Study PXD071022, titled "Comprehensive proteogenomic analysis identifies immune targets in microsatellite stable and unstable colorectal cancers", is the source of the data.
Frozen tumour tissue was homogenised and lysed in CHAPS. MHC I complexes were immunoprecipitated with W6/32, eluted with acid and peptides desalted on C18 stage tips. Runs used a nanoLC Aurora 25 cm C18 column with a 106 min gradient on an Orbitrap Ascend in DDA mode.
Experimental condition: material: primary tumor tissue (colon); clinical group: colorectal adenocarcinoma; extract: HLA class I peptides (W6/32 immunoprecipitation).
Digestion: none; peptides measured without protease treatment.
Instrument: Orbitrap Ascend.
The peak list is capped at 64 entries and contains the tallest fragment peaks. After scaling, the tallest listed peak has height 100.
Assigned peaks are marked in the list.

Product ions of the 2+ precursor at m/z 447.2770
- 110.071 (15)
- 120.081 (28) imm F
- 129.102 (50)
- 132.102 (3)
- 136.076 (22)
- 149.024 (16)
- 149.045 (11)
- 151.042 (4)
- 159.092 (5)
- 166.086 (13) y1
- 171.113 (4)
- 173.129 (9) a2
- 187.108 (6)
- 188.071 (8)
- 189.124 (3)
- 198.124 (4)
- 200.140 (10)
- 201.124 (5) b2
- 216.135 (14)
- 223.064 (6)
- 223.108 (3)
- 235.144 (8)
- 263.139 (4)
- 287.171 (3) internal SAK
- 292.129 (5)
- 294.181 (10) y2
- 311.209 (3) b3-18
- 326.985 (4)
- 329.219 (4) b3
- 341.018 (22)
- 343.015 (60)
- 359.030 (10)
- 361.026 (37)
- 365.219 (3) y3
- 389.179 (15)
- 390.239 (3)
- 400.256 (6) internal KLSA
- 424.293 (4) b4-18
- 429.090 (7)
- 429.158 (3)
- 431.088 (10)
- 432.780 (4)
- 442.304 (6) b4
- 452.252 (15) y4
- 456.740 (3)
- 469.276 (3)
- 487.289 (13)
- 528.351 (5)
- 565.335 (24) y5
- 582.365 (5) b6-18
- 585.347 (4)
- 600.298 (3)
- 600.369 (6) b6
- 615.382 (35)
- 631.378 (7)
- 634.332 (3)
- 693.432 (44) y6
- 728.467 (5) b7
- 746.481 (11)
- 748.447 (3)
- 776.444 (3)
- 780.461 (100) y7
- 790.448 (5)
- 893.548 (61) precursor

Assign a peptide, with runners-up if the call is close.
ISKLSAKF [99%]

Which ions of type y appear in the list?
y1, y2, y3, y4, y5, y6 and y7.

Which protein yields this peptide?
Putative protein FAM10A5 (ST13P5, Q8NFI4), residues 358 to 365 (other genes whose proteins hold it: 1).

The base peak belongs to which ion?
m/z 780.461 represents y7, namely the last 7 residues (SKLSAKF), charge 1+.

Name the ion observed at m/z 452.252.
You are looking at y4 at m/z 452.252, which corresponds to the last 4 residues (SAKF), charge 1+.